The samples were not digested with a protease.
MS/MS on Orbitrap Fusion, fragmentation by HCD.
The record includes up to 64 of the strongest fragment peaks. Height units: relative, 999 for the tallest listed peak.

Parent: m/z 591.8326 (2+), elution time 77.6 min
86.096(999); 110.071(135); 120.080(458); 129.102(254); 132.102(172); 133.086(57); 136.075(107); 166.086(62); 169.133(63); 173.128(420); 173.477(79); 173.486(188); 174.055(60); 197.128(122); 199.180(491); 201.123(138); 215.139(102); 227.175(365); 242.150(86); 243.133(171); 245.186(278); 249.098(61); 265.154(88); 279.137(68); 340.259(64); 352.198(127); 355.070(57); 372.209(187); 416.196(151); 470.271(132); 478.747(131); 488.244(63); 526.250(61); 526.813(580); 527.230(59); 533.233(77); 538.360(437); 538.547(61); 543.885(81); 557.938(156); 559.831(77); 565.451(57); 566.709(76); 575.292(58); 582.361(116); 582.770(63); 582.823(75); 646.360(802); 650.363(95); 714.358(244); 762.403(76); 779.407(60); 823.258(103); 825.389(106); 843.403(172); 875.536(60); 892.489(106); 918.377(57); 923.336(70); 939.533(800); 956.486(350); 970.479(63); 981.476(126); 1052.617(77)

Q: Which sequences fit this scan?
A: LLLEGLQHM(+15.99)L
Probability: 99%
Also possible: none

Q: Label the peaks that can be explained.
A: [(86.096, "immonium L/I"), (110.071, "immonium H"), (132.102, "y_1+"), (199.180, "a_2+"), (215.139, "y_2-CH4SO+"), (227.175, "b_2+"), (279.137, "y_2+"), (340.259, "b_3+"), (352.198, "y_3-CH4SO+"), (416.196, "y_3+"), (478.747, "y_8++"), (527.230, "y_4-NH3+"), (559.831, "precursor-CH4SO++"), (582.823, "precursor-H2O++"), (650.363, "y_6-CH4SO+"), (714.358, "y_6+"), (779.407, "y_7-CH4SO+"), (825.389, "y_7-H2O+"), (843.403, "y_7+"), (892.489, "y_8-CH4SO+"), (956.486, "y_8+")]